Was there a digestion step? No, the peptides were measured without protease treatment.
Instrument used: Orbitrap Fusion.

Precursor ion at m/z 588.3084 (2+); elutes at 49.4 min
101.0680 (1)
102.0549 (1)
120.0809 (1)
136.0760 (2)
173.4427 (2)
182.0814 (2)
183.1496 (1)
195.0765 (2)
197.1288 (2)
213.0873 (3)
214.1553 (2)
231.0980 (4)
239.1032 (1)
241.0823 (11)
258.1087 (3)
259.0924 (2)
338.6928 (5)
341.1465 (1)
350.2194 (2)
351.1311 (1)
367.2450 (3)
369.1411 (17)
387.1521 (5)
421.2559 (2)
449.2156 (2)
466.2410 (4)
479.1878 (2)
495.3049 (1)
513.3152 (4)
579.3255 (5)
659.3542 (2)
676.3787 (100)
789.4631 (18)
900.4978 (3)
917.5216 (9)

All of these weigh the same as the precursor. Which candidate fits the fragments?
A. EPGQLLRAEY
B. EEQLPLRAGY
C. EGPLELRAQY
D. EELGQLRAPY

B
How many b and y ions match? 1 for A, 10 for B, 1 for C and 3 for D.

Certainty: 99%
Ions assigned: [(182.0814, "y1"), (239.1032, "y2"), (466.2410, "y4"), (579.3255, "y5"), (676.3787, "y6"), (338.6928, "y6^2+"), (789.4631, "y7"), (917.5216, "y8"), (259.0924, "b2"), (387.1521, "b3"), (449.2156, "y4-NH3"), (659.3542, "y6-NH3"), (900.4978, "y8-NH3"), (241.0823, "b2-H2O"), (369.1411, "b3-H2O"), (102.0549, "a1"), (231.0980, "a2"), (258.1087, "internal-EQ"), (367.2450, "internal-PLR"), (495.3049, "internal-PLRAG"), (136.0760, "imm. Y")]